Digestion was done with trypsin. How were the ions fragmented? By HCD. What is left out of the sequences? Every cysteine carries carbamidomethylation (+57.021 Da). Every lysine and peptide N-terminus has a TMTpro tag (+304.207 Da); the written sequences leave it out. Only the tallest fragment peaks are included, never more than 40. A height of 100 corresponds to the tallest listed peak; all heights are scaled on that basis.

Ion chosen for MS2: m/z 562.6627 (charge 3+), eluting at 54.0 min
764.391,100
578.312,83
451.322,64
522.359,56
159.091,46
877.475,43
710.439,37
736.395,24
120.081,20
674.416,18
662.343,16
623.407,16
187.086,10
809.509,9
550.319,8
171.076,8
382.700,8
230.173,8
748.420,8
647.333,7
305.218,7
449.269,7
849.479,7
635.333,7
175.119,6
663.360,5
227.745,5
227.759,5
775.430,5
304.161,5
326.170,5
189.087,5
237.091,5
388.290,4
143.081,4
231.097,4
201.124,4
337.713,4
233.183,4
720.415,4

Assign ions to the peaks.
y1+ 451.32
y2+ 522.36
y3+ 623.41
y4+ 710.44
y5+ 809.51
b2+ 449.27
b3+ 578.31
b4+ 764.39
b5+ 877.48
a3+ 550.32
a4+ 736.40
a5+ 849.48
internal ST-H2O 171.08
internal ST 189.09
Imm-W 159.09
whole tag 305.22

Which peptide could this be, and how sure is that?
GSEWLVSTAK (very high)